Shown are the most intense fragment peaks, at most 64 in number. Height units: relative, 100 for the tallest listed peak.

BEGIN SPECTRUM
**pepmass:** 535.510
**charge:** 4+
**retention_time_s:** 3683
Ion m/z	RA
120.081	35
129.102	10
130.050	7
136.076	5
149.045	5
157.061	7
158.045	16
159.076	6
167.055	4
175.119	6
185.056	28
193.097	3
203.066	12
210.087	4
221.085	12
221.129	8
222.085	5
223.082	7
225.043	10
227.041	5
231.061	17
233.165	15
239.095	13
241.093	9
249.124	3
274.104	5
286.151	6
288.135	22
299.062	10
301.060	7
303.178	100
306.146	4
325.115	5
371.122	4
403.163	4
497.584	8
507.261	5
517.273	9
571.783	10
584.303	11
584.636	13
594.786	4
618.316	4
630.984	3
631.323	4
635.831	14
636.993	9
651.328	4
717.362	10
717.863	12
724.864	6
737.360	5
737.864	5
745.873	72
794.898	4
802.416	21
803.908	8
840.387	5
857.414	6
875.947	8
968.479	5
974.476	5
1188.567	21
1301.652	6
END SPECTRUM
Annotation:
ion	m/z
y2	303.178
y12++	745.873
immonium F	120.081
int GTF-H2O	288.135
y13++	802.416
b2	231.061
y10++	635.831
y14+++ isotope	584.636
a2	203.066
y11++ isotope	717.863
y14+++	584.303
y9++	571.783
y11++	717.362
y4	517.273
y16+++	636.993
y14++	875.947
int TF-CO	221.129
y12+++	497.584
y7	857.414
y2-NH3	286.151
int GT	159.076
y1	175.119
y12-NH3++ isotope	737.864
immonium Y	136.076
y12-NH3++	737.360
int DGT	274.104
y8++	507.261
y7-NH3	840.387
int GTF	306.146
b4-H2O	371.122
int TF	249.124
Proposed peptide: N(+0.98)DGTFIGYKERPQDVDQR
ID confidence: probable, 95%
Elemental formula: C91H139N27O33
Calculated monoisotopic mass: 2138.0029 Da
Share of listed intensity explained: 64%
Cleavages seen: 12 of 17
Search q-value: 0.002
From protein: RAC-alpha serine/threonine-protein kinase (AKT1, P31749)
Protein positions: 31-48
Residues the ladder does not order: N1-D2, G3-T4, P12-D14, V15-D16

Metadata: Biological source: Homo sapiens. Sample conditions: strain: HEK293T; material: cells; genotype: HA-AKT1 overexpression; time: 48 h post transfection; extract: HA immunoprecipitation, AKT1 gel band. Digestion was done with trypsin. Run on Orbitrap Fusion Lumos, fragmented with HCD.